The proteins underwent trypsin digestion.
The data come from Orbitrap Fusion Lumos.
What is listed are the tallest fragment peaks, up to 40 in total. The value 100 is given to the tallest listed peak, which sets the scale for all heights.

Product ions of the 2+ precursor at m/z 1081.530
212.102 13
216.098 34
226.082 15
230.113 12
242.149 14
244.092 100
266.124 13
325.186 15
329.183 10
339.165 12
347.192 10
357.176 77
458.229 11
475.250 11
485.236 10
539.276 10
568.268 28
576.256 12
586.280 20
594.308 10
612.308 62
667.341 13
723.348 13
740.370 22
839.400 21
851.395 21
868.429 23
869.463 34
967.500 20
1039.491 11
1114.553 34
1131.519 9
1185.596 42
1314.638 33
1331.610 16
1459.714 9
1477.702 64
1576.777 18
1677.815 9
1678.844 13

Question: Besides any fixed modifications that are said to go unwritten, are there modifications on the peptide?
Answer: Nope.

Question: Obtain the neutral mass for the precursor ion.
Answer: (m/z − 1.00728) × 2 = 2161.045 Da.

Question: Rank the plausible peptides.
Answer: {"NELQTVYEAFVQQHQAEK": "99%"}

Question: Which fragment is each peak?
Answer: int(QT-H2O) 212.102, a2 216.098, b2-H2O 226.082, int(QT) 230.113, int(LQ) 242.149, b2 244.092, int(QH) 266.124, a3 329.183, b3-H2O 339.165, y3 347.192, b3 357.176, y4-NH3 458.229, y4 475.250, b4 485.236, b5-H2O 568.268, b5 586.280, y5 612.308, b6-H2O 667.341, y6-NH3 723.348, y6 740.370, y7-NH3 851.395, y7 868.429, y8 967.500, y9 1114.553, y10 1185.596, y11 1314.638, y12 1477.702, y13 1576.777, y14 1677.815

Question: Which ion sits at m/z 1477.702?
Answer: The m/z 1477.702 peak is y12, meaning the last 12 residues (YEAFVQQHQAEK), charge 1+.

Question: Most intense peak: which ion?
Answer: m/z 244.092 is b2: the first 2 residues (NE), charge 1+.

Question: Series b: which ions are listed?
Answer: b2, b3, b4 and b5.